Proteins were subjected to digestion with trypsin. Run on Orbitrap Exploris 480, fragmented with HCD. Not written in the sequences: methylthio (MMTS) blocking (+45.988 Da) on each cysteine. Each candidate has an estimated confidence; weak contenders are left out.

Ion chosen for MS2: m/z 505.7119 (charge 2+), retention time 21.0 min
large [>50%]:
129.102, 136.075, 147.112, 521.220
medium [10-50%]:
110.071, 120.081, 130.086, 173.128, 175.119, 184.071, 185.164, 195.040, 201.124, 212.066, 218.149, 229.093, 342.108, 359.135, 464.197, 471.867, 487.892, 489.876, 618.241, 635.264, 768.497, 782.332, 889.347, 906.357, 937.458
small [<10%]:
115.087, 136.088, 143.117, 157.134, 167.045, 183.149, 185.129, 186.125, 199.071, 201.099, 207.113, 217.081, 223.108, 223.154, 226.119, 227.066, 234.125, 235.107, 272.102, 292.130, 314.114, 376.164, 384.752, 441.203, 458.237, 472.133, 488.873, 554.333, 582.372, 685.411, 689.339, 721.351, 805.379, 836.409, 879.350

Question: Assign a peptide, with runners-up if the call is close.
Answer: NNFNGPCAK
Probability correct: 99%

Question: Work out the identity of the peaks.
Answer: 129.102 (y1-H2O); 147.112 (y1); 521.220 (y5); 120.081 (F immonium); 635.264 (y6); 229.093 (b2); 782.332 (y7); 130.086 (y1-NH3); 212.066 (b2-NH3); 201.124 (y2-NH3); 218.149 (y2); 464.197 (y4); 618.241 (y6-NH3); 359.135 (b3-NH3); 376.164 (b3); 201.099 (a2); 879.350 (y8-NH3)

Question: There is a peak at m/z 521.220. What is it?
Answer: m/z 521.220 = y5; the last 5 residues (GPCAK), charge 1+.

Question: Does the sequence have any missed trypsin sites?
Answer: Missed sites: 0.